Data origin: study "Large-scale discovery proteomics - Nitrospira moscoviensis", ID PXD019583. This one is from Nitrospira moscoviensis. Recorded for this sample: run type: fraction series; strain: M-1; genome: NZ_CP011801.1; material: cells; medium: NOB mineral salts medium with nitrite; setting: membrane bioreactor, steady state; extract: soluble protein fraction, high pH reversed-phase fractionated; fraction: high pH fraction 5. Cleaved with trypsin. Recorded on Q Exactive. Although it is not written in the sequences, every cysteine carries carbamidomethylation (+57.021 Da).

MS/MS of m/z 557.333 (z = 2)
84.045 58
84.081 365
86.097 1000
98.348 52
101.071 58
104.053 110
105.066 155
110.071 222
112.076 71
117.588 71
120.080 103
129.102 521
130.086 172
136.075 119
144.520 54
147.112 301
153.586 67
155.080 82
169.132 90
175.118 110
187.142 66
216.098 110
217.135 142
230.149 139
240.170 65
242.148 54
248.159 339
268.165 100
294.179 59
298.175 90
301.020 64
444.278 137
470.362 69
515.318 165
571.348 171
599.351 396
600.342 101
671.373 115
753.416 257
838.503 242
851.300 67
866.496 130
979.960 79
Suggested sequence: RDTLIPGLTK
Match confidence: 90%
Runners-up: none
Modified residues: none
Formula: C49H88N14O15
Calculated monoisotopic mass: 1112.6554 Da
Explained intensity: 57%
Cleavages seen: 4 of 9
Source protein: Aminotransferase (dapL, A0A0K2G7A0)
Residues: 306-315
Precursor neutral mass: 1112.651 Da
Fragment annotation: 84.08 [immonium K-NH3]; 86.10 [immonium L/I]; 129.10 [y1-H2O]; 130.09 [y1-NH3]; 147.11 [y1]; 155.08 [int PG]; 230.15 [y2-H2O]; 248.16 [y2]; 268.17 [int IPG]; 515.32 [y5]; 599.35 [b5]; 753.42 [b7]; 866.50 [b8]